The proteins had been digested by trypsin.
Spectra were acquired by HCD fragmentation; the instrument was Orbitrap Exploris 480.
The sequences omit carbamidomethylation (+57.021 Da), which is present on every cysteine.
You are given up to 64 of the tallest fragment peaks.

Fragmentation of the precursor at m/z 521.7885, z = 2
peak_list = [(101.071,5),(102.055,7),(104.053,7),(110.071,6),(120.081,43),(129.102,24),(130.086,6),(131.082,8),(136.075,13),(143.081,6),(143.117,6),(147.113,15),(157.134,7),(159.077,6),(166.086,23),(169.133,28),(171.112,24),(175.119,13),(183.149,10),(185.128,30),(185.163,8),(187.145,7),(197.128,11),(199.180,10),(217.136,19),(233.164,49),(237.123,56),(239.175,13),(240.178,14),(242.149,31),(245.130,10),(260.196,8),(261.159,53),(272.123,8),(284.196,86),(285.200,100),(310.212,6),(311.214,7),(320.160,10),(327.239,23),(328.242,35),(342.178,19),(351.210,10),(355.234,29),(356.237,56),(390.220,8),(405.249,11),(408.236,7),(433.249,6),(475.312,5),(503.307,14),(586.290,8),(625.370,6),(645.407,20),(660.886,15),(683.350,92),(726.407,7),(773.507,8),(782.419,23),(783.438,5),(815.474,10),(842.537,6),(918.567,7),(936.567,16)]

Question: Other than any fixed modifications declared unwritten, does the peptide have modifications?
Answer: No.

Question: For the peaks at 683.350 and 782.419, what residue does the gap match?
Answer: The step is 99.069; valine (V) has residue mass 99.068 and matches it.

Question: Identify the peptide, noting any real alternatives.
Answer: FLVPFYTR
Assignment confidence: 95%

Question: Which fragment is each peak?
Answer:
120.08  Imm-F
136.08  Imm-Y
175.12  y1
233.16  a2
261.16  b2
310.21  internal-LVP
342.18  y5 2+
683.35  y5
782.42  y6